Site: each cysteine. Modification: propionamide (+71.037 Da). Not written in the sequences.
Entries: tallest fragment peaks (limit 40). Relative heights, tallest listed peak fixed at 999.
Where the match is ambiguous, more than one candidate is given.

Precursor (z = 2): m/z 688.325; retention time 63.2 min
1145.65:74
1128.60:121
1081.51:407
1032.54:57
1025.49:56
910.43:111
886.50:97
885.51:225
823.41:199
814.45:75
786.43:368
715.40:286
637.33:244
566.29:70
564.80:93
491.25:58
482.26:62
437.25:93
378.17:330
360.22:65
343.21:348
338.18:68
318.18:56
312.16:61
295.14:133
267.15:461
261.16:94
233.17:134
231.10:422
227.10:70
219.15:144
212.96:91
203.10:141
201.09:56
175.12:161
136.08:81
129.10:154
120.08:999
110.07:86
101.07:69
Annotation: 175.12 y1 +R, 338.18 y2 +Y, 437.25 y3 +V, 566.29 y4 +E, 637.33 y5 +A, 823.41 y6 +W, 910.43 y7 +S, 1081.51 y9 +GN, 295.14 b2 +FF, 267.15 a2, 201.09 AE internal, 120.08 imm F, 136.08 imm Y
Peptide call: FFGNSWAEVYR
How sure: 99%
Modified residues: none | Chemical formula: C66H86N16O17 | Intensity explained: 45% | Backbone bonds with an ion: 8 of 10 | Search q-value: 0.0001
Another precursor seems to contribute: TEFLVAPVDVASK, 2+, precursor 688.37. Ions: 231.10 b2, 378.17 b3, 491.25 b4, 715.40 y7, 786.43 y8, 885.51 y9, 1145.65 y11

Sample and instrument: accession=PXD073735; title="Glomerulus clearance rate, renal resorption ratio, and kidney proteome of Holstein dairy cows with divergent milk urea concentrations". Sampled organism(s): Bos taurus. Recorded for this sample: strain: German Holstein; material: kidney cortex and medulla; medium: total mixed ration, 15% crude protein. Peptides were produced with trypsin as the protease. Note that the instrument was Q Exactive HF.